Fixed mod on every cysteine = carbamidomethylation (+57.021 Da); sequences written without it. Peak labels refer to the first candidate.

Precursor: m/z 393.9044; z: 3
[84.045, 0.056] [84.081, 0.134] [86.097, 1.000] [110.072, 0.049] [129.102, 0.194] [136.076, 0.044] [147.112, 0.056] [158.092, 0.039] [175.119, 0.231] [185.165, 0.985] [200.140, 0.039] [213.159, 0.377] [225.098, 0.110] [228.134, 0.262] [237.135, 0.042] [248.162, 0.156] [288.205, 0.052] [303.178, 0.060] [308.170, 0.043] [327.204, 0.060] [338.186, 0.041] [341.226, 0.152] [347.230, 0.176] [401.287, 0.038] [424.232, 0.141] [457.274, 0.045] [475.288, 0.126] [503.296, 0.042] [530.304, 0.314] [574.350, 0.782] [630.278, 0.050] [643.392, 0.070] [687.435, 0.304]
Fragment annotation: imm(K-NH3) (84.08), imm(L/I) (86.10), imm(H) (110.07), y1-NH3 (158.09), y1 (175.12), b2 (200.14), y2 (288.21), internal-SHL (338.19), b4 (424.23), b10²⁺ (503.30), y5 (530.30), y6 (643.39)
Putative IDs: {"AKSHLLGANLR": "near certain"}
Formula: C51H90N18O14
Error: +2.5 ppm
Matched intensity: 34%
Cleavages seen: 6 of 10
Neutral mass: 1178.691 Da
Residues whose order the peaks leave open: A1-K2, S3-H4, G7-N9

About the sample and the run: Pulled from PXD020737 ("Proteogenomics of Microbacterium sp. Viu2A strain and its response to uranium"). Biological source: Microbacterium sp. Conditions of this sample: strain: Viu2A. Peptides were generated by digestion with trypsin. Instrument for these spectra: Q Exactive HF.